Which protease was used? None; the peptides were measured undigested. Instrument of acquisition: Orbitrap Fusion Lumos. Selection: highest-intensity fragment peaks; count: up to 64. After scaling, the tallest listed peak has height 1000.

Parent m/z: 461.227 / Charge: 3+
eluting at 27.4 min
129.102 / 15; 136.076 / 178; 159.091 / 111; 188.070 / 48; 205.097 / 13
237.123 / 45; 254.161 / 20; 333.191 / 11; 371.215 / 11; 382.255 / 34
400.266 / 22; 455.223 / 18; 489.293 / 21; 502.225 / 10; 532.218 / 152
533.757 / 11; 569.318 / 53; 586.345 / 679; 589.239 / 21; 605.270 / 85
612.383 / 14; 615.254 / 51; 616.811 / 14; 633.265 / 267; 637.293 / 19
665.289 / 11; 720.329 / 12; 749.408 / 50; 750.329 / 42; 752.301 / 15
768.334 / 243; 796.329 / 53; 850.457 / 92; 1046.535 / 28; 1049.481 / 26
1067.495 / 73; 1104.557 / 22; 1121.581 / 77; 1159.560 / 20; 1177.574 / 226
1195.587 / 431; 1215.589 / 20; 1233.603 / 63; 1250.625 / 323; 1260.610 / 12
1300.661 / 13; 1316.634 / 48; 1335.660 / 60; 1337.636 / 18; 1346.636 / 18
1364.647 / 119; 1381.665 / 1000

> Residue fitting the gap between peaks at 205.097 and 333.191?
The interval measures 128.094 and matches lysine (K), residue mass 128.095.

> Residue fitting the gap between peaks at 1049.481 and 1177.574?
The interval measures 128.093 and matches lysine (K), residue mass 128.095.

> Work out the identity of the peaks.
205.097: y(1)
333.191: y(2)
489.293: y(3)
586.345: y(4)
749.408: y(5)
850.457: y(6)
1121.581: y(8)
1250.625: y(9)
532.218: b(4)
633.265: b(5)
796.329: b(6)
1049.481: b(8)
1177.574: b(9)
569.318: y(4)-NH3
1104.557: y(8)-NH3
1233.603: y(9)-NH3
616.811: y(9)-H2O²⁺
615.254: b(5)-H2O
1159.560: b(9)-H2O
605.270: a(5)
768.334: a(6)
455.223: prec-H2O³⁺
1381.665: prec
254.161: PR internal
382.255: PRK internal
502.225: ERDT internal
136.076: imm Y
159.091: imm W

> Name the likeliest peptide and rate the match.
MERDTYPRKW - 99%

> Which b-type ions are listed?
b4, b5, b6, b8 and b9.